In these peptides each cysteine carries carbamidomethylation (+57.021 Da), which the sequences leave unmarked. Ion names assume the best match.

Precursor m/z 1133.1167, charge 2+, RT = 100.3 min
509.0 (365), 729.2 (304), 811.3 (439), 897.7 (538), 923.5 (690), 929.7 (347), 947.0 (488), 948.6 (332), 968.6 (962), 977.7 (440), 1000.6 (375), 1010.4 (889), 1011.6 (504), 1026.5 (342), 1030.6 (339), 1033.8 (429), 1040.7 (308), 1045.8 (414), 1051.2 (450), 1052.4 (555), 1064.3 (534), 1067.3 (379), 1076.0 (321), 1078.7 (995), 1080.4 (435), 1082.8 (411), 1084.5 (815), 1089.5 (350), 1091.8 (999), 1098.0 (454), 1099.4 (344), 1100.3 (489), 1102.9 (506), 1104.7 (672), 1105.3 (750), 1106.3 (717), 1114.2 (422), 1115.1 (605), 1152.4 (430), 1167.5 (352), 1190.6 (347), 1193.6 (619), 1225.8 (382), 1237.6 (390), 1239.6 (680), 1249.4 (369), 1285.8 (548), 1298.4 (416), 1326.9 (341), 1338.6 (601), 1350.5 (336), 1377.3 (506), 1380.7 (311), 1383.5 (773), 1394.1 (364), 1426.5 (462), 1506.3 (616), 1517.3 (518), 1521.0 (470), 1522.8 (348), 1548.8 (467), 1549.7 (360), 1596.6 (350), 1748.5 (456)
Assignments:
m/z 968.6: y8
m/z 1152.4: y10
m/z 1239.6: y11
m/z 1338.6: y12
m/z 1548.8: y14
m/z 1076.0: y20^2
m/z 1026.5: b10
m/z 1549.7: y14+i
Call: NFDVLAGPLVSLAYPLYASVR
Estimated probability: 0.90
Modified residues: none | Theoretical neutral mass: 2264.2205 Da | Intensity explained: 13% | Cleavages seen: 6 of 20 | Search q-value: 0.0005 | Neutral mass: 2264.219 Da | Residues whose order the peaks leave open: F2-G7, P8-L9, L12-A13, Y14-R21

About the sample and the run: Enzyme used for proteolysis: trypsin. Fragmentation type: CID. Expect fragment mass errors of up to 0.5 m/z.